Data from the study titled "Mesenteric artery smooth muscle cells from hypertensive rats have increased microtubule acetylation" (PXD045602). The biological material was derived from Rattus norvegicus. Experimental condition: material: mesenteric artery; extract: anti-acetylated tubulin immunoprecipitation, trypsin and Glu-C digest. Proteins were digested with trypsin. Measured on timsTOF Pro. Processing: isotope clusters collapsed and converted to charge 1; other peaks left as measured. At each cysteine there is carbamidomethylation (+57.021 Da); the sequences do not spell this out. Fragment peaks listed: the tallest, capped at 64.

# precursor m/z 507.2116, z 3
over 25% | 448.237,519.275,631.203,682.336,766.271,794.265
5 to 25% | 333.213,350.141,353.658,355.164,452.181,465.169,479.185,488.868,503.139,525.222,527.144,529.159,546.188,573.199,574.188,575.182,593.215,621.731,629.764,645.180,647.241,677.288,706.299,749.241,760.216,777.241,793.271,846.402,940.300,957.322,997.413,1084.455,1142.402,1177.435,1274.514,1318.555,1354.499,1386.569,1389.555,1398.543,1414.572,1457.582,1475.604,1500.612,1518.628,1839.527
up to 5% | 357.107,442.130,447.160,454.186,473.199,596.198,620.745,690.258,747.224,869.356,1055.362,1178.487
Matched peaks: no ion series assigned
Proposed peptides: no confident match
Observed mass: 1518.613 Da